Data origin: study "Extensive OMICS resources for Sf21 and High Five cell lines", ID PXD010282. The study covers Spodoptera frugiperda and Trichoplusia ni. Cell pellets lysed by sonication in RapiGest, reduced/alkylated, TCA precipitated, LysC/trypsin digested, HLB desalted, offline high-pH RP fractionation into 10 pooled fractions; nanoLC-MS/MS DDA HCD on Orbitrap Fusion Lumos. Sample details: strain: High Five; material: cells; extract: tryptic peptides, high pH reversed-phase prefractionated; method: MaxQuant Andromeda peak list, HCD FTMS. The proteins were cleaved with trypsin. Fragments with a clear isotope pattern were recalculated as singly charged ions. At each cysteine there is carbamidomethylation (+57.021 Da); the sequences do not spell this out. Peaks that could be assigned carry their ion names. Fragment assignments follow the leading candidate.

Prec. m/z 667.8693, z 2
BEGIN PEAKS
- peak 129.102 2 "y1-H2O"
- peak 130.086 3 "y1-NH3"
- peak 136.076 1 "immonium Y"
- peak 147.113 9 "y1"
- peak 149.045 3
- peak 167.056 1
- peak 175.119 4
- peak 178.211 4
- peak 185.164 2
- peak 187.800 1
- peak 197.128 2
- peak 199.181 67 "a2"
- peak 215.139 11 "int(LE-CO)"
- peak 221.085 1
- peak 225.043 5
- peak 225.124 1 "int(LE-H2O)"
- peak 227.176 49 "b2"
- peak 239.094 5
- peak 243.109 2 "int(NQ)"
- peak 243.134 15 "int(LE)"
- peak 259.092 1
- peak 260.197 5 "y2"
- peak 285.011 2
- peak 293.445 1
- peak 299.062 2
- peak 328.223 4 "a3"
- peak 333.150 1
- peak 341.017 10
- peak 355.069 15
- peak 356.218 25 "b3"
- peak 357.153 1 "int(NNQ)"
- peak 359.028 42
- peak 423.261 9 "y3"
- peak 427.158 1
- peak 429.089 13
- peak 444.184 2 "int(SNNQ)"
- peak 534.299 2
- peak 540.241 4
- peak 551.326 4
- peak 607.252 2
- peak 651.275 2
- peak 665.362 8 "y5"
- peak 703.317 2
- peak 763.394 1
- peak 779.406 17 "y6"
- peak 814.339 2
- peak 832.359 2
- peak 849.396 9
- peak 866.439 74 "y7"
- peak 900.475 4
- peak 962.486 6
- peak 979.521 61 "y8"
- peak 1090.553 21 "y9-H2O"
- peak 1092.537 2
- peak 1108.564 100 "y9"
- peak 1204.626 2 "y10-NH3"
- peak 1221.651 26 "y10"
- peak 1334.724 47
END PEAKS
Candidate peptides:
1. ILELSNNQYLK (confidence 99%)
Mods: none
Chemical formula: C60H99N15O19
Precursor error: -0.1 ppm
Intensity explained: 72%
Source protein: mRNA export factor GLE1 (LOC113505021, A0A7E5WRT8)
Position in protein: 594-604
Observed mass: 1333.724 Da